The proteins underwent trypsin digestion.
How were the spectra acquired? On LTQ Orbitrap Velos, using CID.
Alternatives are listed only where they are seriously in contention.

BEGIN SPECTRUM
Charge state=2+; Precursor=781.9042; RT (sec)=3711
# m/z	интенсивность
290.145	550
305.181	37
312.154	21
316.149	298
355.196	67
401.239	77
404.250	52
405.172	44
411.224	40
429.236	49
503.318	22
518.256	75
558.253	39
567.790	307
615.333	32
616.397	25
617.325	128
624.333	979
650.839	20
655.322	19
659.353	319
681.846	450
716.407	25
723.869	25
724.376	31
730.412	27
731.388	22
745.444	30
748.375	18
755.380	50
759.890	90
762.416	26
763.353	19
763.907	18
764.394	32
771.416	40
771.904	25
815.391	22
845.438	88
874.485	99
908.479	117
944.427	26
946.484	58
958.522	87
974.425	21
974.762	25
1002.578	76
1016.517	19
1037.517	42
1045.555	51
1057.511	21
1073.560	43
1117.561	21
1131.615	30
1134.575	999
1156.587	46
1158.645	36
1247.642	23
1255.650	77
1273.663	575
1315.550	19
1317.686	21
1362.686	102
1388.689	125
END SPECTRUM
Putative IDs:
1. TVDLPEKYVLDDR | almost certain
Modified residues: none
Calculated monoisotopic mass: 1561.7988 Da
Precursor error: -3.2 ppm
Observed mass: 1561.794 Da
Order taken from the database: K7-Y8
Fragment ions:
| m/z | ion |
|---|---|
| 290.145 | y2 |
| 405.172 | y3 |
| 518.256 | y4 |
| 617.325 | y5 |
| 908.479 | y7 |
| 1037.517 | y8 |
| 1134.575 | y9 |
| 567.790 | y9++ |
| 624.333 | y10++ |
| 1362.686 | y11 |
| 681.846 | y11++ |
| 731.388 | y12++ |
| 316.149 | b3 |
| 429.236 | b4 |
| 655.322 | b6 |
| 946.484 | b8 |
| 1045.555 | b9 |
| 1158.645 | b10 |
| 1273.663 | b11 |
| 1388.689 | b12 |
| 763.353 | y6-NH3 |
| 615.333 | y10-H2O++ |
| 411.224 | b4-H2O |
| 1255.650 | b11-H2O |
| 401.239 | a4 |
| 355.196 | int(PEK) |
| 730.412 | int(PEKYVL) |